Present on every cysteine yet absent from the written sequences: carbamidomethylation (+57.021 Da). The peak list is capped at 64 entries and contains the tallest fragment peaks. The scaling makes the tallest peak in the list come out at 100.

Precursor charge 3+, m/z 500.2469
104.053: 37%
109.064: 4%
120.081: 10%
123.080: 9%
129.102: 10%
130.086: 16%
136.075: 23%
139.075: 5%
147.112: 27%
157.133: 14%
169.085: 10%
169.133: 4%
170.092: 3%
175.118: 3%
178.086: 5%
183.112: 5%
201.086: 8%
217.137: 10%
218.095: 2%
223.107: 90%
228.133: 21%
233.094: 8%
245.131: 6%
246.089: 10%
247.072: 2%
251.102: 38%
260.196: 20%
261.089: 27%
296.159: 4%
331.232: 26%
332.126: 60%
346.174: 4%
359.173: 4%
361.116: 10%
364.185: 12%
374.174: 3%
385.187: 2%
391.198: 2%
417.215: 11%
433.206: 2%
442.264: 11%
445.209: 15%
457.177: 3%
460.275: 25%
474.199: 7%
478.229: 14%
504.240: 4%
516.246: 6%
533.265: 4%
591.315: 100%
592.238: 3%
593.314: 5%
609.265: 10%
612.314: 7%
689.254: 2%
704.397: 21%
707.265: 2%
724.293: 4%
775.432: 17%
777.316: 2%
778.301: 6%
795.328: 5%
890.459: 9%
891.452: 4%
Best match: SYLNMDAIMEAIK
Certainty: 0.99
Modifications: none; Formula: C65H107N15O21S2; Matched intensity: 86%; Cleavages seen: 11 of 12; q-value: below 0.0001; Protein match: Propionyl-CoA carboxylase alpha chain, mitochondrial (Pcca, Q91ZA3); Species: Mus musculus; Precursor neutral mass: 1497.719 Da
Explained peaks: 104.053: imm M, 129.102: y1-H2O, 130.086: y1-NH3, 136.075: imm Y, 147.112: y1, 201.086: internal EA, 217.137: internal IM-CO, 218.095: internal NM-CO, 223.107: a2, 228.133: internal LN, 233.094: b2-H2O, 245.131: internal IM, 246.089: internal NM, 247.072: internal MD, 251.102: b2, 260.196: y2, 261.089: internal ME, 296.159: y5(2+), 331.232: y3, 332.126: internal MEA, 346.174: b3-H2O, 359.173: internal LNM, 361.116: internal NMD, 364.185: b3, 374.174: internal IME, 391.198: internal YLN, 442.264: y4-H2O, 445.209: internal AIME, 460.275: y4, 474.199: internal LNMD, 478.229: b4, 591.315: y5, 592.238: b5-NH3, 609.265: b5, 704.397: y6, 707.265: b6-NH3, 724.293: b6, 775.432: y7, 777.316: b7-H2O, 778.301: b7-NH3, 795.328: b7, 890.459: y8

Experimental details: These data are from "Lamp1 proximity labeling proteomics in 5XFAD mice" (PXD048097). The sample analysed here came from Mus musculus. The protease here was trypsin. MS2 spectra: HCD, acquired on Q Exactive.